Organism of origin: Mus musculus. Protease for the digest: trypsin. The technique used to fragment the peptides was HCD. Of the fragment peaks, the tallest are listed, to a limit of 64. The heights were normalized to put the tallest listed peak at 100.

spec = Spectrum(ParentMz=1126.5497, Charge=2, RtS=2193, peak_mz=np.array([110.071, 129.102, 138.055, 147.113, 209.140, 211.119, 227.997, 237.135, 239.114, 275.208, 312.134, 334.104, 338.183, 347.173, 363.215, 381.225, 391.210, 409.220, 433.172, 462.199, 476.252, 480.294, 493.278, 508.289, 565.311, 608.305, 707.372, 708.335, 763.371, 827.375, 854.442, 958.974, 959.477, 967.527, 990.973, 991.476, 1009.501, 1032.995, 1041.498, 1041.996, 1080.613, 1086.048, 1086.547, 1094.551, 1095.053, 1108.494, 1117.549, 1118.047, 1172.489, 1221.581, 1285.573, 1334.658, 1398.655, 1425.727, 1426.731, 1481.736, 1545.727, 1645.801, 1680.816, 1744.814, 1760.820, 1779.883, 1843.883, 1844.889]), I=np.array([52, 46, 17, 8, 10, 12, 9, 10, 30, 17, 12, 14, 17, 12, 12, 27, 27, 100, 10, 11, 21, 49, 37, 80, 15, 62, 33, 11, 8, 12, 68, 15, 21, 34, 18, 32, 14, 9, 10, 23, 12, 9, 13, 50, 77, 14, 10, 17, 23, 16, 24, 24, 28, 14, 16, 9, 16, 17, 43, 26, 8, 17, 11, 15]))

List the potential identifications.
AVTHVGM(ox)DESEIIFVDW(diox)KK
How sure: fairly high, 90%
Alternatives: -

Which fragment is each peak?
110.071: Imm-H | 129.102: y1-H2O | 147.113: y1 | 209.140: int HV-CO | 211.119: int TH-CO | 237.135: int HV | 239.114: int TH | 275.208: y2 | 334.104: int DW(diox) | 338.183: int VTH | 347.173: int W(diox)K | 381.225: a4 | 391.210: b4-H2O | 409.220: b4 | 433.172: int VDW(diox) | 462.199: int DW(diox)K | 476.252: y3-NH3 | 480.294: a5 | 493.278: y3 | 508.289: b5 | 565.311: b6 | 608.305: y4 | 707.372: y5 | 763.371: b8-CH4SO | 827.375: b8 | 854.442: y6 | 958.974: y16-CH4SO^2+ | 959.477: y16-CH4SO^2+ M+1 | 967.527: y7 | 990.973: y16^2+ | 991.476: y16^2+ M+1 | 1009.501: y17-CH4SO^2+ | 1041.498: y17^2+ | 1041.996: y17^2+ M+1 | 1080.613: y8 | 1094.551: p-CH4SO^2+ | 1095.053: p-CH4SO^2+ M+1 | 1108.494: b11-CH4SO | 1117.549: p-H2O^2+ | 1118.047: p-NH3^2+ | 1172.489: b11 | 1221.581: b12-CH4SO | 1285.573: b12 | 1334.658: b13-CH4SO | 1398.655: b13 | 1425.727: y11 | 1426.731: y11 M+1 | 1481.736: b14-CH4SO | 1545.727: b14 | 1680.816: y14-CH4SO | 1744.814: y14 | 1779.883: y15-CH4SO | 1843.883: y15 | 1844.889: y15 M+1

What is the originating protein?
Alpha-1-acid glycoprotein 2 (Orm2, P07361), residues 163 to 181 (shared; other genes: 2).

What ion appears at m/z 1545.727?
m/z 1545.727 is b14: the first 14 residues (AVTHVGMDESEIIF), charge 1+.